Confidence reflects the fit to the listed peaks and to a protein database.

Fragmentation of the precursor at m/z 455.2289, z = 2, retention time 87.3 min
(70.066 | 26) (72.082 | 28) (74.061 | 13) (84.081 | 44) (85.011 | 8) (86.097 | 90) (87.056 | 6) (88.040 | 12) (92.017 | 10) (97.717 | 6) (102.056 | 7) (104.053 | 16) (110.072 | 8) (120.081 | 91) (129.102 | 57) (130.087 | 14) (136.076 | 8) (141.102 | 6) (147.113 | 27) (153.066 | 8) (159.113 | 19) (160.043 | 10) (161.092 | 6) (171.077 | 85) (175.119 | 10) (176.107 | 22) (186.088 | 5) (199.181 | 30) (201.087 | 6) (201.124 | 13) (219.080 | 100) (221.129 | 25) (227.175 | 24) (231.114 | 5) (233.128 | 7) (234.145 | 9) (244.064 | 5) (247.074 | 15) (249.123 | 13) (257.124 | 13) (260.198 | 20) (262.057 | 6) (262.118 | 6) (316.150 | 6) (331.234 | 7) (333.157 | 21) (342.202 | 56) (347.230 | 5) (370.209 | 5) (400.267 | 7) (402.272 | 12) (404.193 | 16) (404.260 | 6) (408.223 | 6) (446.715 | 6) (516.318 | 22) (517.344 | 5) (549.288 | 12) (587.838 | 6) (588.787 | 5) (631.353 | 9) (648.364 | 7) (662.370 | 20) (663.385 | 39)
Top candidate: DMFNAAIK (confidence 0.99)
PTMs: none
Chemical formula: C40H64N10O12S
Monoisotopic mass: 908.4426 Da
Error: +0.7 ppm
Matched intensity: 52%
Taxon: Staphylococcus aureus
Measured neutral mass: 908.443 Da
Stretches of unproven order: D1-M2
Fragment annotation:
147.113 y1
260.198 y2
331.234 y3
402.272 y4
516.318 y5
663.385 y6
247.074 b2
129.102 y1-H2O
130.087 y1-NH3
88.040 a1
219.080 a2
446.715 prec-NH3²⁺
257.124 int(NAA)
333.157 int(FNA)
370.209 int(NAAI)
404.193 int(FNAA)
84.081 immonium K-NH3
86.097 immonium L/I
87.056 immonium N
104.053 immonium M
120.081 immonium F

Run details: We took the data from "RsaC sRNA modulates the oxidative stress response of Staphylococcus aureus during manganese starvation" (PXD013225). The sample derives from Staphylococcus aureus. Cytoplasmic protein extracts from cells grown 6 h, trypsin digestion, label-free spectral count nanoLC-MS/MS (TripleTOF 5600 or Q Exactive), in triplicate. Experimental condition: material: cytoplasmic proteins; method: label-free nanoLC-MS/MS. For digestion, trypsin was used.